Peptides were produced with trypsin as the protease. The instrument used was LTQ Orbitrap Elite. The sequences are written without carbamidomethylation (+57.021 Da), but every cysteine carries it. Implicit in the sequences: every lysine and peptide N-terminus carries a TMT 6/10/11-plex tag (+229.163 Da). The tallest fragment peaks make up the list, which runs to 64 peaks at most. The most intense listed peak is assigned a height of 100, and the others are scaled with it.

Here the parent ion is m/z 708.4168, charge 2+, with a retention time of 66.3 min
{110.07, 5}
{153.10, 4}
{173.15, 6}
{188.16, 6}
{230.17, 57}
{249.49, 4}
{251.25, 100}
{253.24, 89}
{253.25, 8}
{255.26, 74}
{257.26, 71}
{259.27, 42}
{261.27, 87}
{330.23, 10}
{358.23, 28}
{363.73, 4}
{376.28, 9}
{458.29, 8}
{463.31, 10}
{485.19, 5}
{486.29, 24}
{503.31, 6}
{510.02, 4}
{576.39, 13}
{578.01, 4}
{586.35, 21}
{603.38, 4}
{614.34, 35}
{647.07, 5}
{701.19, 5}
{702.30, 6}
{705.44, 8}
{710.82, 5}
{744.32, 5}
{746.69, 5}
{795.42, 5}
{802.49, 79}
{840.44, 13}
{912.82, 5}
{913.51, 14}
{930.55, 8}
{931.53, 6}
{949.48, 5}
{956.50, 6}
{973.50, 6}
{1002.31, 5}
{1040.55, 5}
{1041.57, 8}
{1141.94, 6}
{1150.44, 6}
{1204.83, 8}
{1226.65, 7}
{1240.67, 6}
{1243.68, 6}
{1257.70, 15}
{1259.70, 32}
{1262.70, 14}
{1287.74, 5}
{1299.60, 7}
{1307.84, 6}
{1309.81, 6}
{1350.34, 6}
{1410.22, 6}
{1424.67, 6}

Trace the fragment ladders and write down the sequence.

Neutral mass 1414.819 Da (precursor m/z 708.4168, 2+).

y series, read from the C-terminus, starting from water plus a proton (19.018):
y1 376.28: +357.26 = K(+229.16)
y2 463.31: +87.03 = S
y3 576.39: +113.08 = L/I
y4 705.44: +129.05 = E
y5 802.49: +97.05 = P
y6 930.55: +128.06 = Q
Intact peptide (MH+) less the final y ion: 485.28 = tentatively Q + Q, after taking off the terminal +229.16

b ladder as read from the N-terminus, with a proton (1.007) as the base:
b1 358.23: +357.22 = Q with the terminal +229.16
b2 486.29: +128.06 = Q
b3 614.34: +128.05 = Q
b5 840.44: +226.10 = a gap (could be E + P, in either order)
b7 1040.55: +200.11 = a gap (could be L/I + S, or T + V, in either order)
Beyond the last b ion, up to the whole peptide (MH+, less water): 357.27 = K(+229.16)

The peptide matched here is QQQPELSK; its mass is calculated as 1414.819 Da. The masses do not tell L from I, so that choice is not read from the ladders.

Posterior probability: 0.99
Annotated peaks: 376.28 -> y1, 463.31 -> y2, 576.39 -> y3, 705.44 -> y4, 802.49 -> y5, 930.55 -> y6, 358.23 -> b1, 486.29 -> b2, 614.34 -> b3, 840.44 -> b5, 1040.55 -> b7, 913.51 -> y6-NH3, 1041.57 -> y7-NH3, 330.23 -> a1, 458.29 -> a2, 586.35 -> a3, 230.17 -> whole tag